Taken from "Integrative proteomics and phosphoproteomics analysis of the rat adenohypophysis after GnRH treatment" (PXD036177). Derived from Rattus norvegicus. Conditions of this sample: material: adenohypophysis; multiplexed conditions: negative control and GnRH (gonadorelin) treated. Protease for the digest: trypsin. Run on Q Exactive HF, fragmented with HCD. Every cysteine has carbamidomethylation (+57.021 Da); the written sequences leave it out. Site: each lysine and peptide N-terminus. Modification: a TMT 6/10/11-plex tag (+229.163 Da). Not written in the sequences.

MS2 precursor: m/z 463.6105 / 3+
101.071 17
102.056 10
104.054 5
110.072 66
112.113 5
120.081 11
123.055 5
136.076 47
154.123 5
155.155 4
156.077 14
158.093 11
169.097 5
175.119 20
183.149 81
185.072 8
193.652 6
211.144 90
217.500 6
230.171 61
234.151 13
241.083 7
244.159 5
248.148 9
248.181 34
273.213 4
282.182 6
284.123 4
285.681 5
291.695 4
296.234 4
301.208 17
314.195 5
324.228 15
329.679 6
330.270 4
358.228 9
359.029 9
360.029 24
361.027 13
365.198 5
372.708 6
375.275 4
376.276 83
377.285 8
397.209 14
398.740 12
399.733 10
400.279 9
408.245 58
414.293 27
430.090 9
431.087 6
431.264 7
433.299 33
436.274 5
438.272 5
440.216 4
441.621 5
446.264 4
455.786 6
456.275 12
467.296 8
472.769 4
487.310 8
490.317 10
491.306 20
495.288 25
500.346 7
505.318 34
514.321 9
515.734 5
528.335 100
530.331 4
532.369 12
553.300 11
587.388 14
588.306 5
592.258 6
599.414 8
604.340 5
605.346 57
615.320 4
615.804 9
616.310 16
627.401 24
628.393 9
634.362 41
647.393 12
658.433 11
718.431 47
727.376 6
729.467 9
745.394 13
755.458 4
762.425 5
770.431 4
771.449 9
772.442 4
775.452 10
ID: AINVQEEK
Match probability: 99%
Lower-ranked matches: none close
Molecular formula: C55[13C]8H107N13[15N]2O19
Mass error: +1.4 ppm
Intensity explained: 29%
Bond coverage: 7 of 7
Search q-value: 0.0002
Neutral mass: 1387.810 Da
Ion assignments: {"101.071": "imm Q", "102.056": "imm E", "230.171": "tag ion", "244.159": "y2-H2O++", "273.213": "a1", "301.208": "b1", "372.708": "y4-H2O++", "376.276": "y1", "414.293": "b2", "487.310": "y2-H2O", "500.346": "a3", "505.318": "y2", "528.335": "b3", "627.401": "b4", "634.362": "y3", "745.394": "y4-NH3", "755.458": "b5", "762.425": "y4"}